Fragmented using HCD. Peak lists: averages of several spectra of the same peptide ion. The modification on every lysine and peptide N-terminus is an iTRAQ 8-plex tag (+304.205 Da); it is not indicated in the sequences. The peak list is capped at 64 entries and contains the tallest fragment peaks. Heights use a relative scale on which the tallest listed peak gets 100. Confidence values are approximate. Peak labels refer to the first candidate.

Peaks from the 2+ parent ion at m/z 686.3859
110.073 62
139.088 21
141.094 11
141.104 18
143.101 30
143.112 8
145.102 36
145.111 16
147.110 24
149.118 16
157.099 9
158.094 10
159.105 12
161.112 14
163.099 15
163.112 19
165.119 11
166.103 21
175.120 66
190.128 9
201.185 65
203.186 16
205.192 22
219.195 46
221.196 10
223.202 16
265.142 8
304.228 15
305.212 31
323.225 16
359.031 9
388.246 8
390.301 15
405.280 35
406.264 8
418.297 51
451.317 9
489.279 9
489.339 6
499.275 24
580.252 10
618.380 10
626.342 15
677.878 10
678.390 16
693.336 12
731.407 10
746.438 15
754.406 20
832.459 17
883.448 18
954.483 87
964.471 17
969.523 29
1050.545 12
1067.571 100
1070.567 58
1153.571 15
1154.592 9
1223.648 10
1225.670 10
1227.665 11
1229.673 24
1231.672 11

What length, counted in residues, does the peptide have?
Its length is 9 residues.

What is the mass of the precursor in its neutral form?
The calculation (m/z − 1.00728) × 2 returns 1370.757 Da.

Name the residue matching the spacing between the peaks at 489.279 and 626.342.
Delta = 137.063; match: histidine (H) (residue mass 137.059).

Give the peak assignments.
954.48 (y8), 175.12 (y1), 110.07 (H immonium), 418.30 (b1), 305.21 (cleaved tag), 499.28 (b6(2+)), 754.41 (y6), 883.45 (y7), 678.39 (precursor-NH3(2+)+i), 390.30 (a1), 626.34 (y5), 746.44 (b4), 677.88 (precursor-NH3(2+)), 158.09 (y1-NH3), 618.38 (b3), 489.28 (y4), 489.34 (b2)

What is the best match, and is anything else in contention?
{"IAEQHNISR": 0.99}

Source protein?
ECA polysaccharide chain length modulation protein (wzzE, P0AG00), residues 233 to 241.

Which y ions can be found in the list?
y1, y4, y5, y6, y7 and y8.

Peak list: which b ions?
b1, b2, b3, b4 and b6.